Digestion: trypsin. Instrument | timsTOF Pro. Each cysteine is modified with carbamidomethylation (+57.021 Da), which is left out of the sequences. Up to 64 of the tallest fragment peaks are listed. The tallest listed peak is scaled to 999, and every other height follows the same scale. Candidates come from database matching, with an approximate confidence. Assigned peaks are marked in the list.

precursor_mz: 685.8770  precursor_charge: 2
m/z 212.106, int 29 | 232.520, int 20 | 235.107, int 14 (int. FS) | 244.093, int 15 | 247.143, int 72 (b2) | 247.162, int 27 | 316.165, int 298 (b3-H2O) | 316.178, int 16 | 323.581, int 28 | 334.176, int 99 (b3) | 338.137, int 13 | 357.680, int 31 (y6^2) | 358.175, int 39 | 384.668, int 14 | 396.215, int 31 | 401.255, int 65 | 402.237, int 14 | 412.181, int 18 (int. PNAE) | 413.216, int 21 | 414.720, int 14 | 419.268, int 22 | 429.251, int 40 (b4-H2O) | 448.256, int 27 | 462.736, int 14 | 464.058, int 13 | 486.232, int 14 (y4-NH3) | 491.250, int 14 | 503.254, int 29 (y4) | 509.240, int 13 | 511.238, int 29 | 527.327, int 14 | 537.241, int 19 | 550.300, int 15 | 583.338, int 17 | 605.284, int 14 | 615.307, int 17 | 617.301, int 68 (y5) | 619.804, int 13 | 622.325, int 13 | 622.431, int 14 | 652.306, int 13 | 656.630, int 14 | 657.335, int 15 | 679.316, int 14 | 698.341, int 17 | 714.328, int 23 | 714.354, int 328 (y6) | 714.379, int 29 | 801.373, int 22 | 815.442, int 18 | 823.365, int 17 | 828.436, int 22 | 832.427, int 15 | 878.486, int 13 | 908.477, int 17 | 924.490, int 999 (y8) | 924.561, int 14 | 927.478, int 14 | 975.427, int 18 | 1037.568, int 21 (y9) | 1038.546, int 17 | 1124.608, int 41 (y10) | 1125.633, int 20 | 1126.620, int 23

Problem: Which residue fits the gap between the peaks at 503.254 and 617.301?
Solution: The residue matching the gap of 114.047 is asparagine (N), residue mass 114.043.

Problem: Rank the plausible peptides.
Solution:
* VFSIPLPNAEQR - very strong

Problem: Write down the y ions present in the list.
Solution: y4, y5, y6, y8, y9 and y10.